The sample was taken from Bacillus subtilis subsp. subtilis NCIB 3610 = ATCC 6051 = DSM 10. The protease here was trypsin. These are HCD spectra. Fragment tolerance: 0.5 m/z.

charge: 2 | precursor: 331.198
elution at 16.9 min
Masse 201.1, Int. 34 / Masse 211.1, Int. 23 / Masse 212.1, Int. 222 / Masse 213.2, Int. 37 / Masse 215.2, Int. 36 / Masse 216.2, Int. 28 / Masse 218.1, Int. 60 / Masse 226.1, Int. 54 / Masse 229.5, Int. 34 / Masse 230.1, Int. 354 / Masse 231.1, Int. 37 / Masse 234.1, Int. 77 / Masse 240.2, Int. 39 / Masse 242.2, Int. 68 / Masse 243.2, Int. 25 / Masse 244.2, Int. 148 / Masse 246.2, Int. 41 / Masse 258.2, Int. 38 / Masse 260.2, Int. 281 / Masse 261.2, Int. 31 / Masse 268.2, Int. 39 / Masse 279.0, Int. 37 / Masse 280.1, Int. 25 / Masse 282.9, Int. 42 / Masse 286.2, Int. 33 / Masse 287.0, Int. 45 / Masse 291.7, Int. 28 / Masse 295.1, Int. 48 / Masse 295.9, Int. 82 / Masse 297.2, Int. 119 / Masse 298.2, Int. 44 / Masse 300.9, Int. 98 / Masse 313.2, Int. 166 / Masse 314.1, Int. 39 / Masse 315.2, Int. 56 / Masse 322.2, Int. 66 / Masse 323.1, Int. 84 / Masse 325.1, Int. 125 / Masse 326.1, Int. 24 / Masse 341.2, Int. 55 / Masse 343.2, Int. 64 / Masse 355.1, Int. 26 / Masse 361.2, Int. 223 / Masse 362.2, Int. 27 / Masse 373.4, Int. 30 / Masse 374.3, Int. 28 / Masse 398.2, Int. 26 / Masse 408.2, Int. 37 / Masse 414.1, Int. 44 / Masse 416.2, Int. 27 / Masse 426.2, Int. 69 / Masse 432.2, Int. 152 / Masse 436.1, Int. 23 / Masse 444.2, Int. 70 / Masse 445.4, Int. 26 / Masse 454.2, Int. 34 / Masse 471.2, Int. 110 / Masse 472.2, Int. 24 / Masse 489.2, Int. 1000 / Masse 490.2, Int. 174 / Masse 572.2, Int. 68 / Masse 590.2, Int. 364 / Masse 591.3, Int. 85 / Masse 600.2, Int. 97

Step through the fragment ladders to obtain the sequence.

Precursor (2+) at m/z 331.198: neutral mass 660.381 Da.

With water plus a proton (19.018) as the starting point, the y ladder from the C-terminus reads:
y2 260.2: +241.2 = maybe K/Q + L/I; order not shown
y3 361.2: +101.0 = T
y4 432.2: +71.0 = A
y5 489.2: +57.0 = G
y6 590.2: +101.0 = T
Last y ion to whole peptide (MH+): 71.2 = A

These singly charged ions give only part of the sequence: ATGAT[241.2 Da].

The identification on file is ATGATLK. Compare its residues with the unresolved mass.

Gap 241.2 -> LK (241.179)
Its calculated mass is 660.381 Da, and the precursor gives 660.381.

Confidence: 0.99
Annotated peaks: 212.1 b3-H2O, 230.1 b3, 242.2 y2-H2O, 260.2 y2, 295.9 y6^2, 343.2 y3-H2O, 361.2 y3, 362.2 y3 M+1, 432.2 y4, 471.2 y5-H2O, 489.2 y5, 490.2 y5 M+1, 590.2 y6, 591.3 y6 M+1